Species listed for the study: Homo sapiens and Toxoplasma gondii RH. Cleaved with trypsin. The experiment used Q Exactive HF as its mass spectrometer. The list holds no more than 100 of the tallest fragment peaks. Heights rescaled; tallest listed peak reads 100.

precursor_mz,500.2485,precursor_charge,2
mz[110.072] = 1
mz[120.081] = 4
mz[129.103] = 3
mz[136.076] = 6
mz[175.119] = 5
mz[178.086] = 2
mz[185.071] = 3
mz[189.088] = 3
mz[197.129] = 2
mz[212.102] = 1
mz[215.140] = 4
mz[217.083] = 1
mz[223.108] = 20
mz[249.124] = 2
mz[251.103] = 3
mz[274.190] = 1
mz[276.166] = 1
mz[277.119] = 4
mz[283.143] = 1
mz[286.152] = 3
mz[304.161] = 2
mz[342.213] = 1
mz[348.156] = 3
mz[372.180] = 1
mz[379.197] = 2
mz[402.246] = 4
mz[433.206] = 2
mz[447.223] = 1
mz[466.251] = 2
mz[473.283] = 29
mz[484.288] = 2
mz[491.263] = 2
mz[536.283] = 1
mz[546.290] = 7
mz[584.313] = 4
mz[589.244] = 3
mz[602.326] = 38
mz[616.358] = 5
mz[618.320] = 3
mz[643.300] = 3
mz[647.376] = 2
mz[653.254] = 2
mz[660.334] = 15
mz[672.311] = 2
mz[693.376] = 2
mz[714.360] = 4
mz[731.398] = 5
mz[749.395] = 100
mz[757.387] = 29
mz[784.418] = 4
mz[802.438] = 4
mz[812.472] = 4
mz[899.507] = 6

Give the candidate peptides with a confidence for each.
SYFEAVQR - 0.99

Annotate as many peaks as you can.
120.081 Imm-F
136.076 Imm-Y
175.119 y1
223.108 a2
249.124 int(FE-CO)
251.103 b2
277.119 int(FE)
286.152 y2-NH3
348.156 int(FEA)
402.246 y3
447.223 int(FEAV)
473.283 y4
584.313 y5-H2O
602.326 y5
749.395 y6
Likely co-fragmented peptide: ELPNIEER (2+, m/z 500.26): y2 304.161, y3 433.206, y4 546.290, y5 660.334, y6 757.387